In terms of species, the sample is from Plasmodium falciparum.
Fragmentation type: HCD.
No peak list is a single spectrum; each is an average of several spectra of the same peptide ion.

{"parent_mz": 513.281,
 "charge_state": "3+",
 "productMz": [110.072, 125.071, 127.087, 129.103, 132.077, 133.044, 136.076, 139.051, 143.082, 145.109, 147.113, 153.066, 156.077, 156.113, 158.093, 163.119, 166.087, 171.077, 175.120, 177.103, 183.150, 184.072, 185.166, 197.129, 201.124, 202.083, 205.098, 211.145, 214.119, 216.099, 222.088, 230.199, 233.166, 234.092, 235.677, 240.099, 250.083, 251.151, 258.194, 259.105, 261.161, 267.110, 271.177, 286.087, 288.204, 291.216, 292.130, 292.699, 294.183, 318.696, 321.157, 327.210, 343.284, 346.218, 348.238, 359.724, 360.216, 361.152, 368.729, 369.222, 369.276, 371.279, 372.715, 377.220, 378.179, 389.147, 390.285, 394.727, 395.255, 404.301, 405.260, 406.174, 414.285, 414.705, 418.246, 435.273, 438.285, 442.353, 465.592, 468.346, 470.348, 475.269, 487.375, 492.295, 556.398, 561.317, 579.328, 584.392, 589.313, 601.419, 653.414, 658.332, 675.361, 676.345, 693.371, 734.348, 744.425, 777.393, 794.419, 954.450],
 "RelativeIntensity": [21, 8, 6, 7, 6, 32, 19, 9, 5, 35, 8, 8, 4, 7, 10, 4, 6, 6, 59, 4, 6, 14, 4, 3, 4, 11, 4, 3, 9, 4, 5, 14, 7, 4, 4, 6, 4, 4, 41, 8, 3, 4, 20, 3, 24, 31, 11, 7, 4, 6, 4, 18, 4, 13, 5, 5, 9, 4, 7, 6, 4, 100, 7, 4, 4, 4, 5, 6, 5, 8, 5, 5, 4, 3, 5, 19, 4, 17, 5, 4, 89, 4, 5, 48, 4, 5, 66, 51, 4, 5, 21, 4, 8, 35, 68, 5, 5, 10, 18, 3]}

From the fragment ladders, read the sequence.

For the precursor at m/z 513.281 in charge state 3+, the neutral mass is 1536.821 Da.

Here is the y series, read from the C-terminus and starting from water plus a proton (19.018):
y1 175.120: +156.102 = R
y2 288.204: +113.084 = L/I
y3 435.273: +147.069 = F
y4 492.295: +57.022 = G
y5 579.328: +87.033 = S
y6 693.371: +114.043 = N
y7 794.419: +101.048 = T
y(n) 954.450: +160.031 = a gap consistent with C + G
Last y ion to MH+: 583.38 = a gap of unknown composition

The b series is read from the N-terminus and starts from a proton (1.007):
b1 258.194: +257.187 = L/I with the terminal +144.10
b2 371.279: +113.085 = L/I
b3 470.348: +99.069 = V
b4 584.392: +114.044 = N
b(n) 744.425: +160.033 = a gap consistent with C + G

Reading, N- to C-terminus: (itraq4)-LLVN<gap 160.033>TNSGFLR (unresolved stretches are given as masses). L stands for leucine or isoleucine, which have the same mass.

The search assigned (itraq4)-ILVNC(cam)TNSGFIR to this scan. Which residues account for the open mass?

C(cam) weighs 160.031, for the gap of 160.033.
Calculated mass 1536.820 Da; observed 1536.821 Da.

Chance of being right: 99%
Interpreted peaks:
| m/z | ion |
|---|---|
| 133.044 | immonium C(cam) |
| 145.109 | cleaved tag |
| 158.093 | y1-NH3 |
| 175.120 | y1 |
| 177.103 | int. GF-CO |
| 184.072 | int. NS-H2O |
| 202.083 | int. NS |
| 205.098 | int. GF |
| 214.119 | int. VN |
| 216.099 | int. TN |
| 230.199 | a1 |
| 233.166 | int. FI-CO |
| 258.194 | b1 |
| 259.105 | int. NSG |
| 261.161 | int. FI |
| 271.177 | y2-NH3 |
| 288.204 | y2 |
| 292.130 | int. SGF |
| 327.210 | int. LVN |
| 343.284 | a2 |
| 371.279 | b2 |
| 406.174 | int. NSGF |
| 418.246 | y3-NH3 |
| 435.273 | y3 |
| 442.353 | a3 |
| 470.348 | b3 |
| 475.269 | y4-NH3 |
| 492.295 | y4 |
| 556.398 | a4 |
| 561.317 | y5-H2O |
| 579.328 | y5 |
| 584.392 | b4 |
| 675.361 | y6-H2O |
| 676.345 | y6-NH3 |
| 693.371 | y6 |
| 744.425 | b5 |
| 777.393 | y7-NH3 |
| 794.419 | y7 |
| 954.450 | y8 |